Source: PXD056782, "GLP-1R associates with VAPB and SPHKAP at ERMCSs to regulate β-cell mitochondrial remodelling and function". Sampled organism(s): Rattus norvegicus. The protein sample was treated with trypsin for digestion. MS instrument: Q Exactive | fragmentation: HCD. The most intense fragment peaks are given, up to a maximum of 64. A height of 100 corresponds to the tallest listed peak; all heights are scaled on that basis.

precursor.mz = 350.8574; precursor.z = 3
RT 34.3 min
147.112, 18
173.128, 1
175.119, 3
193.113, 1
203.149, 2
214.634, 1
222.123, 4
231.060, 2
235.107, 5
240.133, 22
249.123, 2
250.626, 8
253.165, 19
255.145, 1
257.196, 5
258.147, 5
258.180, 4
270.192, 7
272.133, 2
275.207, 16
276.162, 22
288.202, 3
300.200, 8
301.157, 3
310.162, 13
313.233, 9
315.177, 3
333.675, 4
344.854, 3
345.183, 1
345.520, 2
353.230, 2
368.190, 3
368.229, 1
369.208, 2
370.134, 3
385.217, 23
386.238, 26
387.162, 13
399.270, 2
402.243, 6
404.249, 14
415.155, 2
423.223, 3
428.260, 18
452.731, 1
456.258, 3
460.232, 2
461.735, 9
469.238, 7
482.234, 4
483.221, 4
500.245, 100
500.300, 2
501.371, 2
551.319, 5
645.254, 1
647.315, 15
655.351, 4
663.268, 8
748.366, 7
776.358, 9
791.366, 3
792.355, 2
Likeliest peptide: LRDDFEKK (very high, 99%)
PTMs: none
Chemical formula: C46H75N13O15
Mass error: -0.2 ppm
Bonds covered: 7 of 7
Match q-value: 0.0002
Measured neutral mass: 1049.550 Da
Residues the ladder does not order: none
Annotation: [(500.245, "b4"), (386.238, "y3-H2O"), (385.217, "b3"), (276.162, "y4++"), (253.165, "b2-NH3"), (147.112, "y1"), (275.207, "y2"), (647.315, "b5"), (404.249, "y3"), (387.162, "RDD internal"), (776.358, "b6"), (250.626, "b4++"), (270.192, "b2"), (469.238, "y7++"), (257.196, "y2-H2O"), (551.319, "y4"), (483.221, "b4-NH3"), (333.675, "y5++"), (258.180, "y2-NH3"), (482.234, "b4-H2O"), (344.854, "precursor-H2O+++"), (368.190, "b3-NH3"), (272.133, "RD internal"), (460.232, "y7-H2O++"), (231.060, "DD internal"), (193.113, "b3++"), (452.731, "b7++"), (345.183, "precursor-NH3+++")]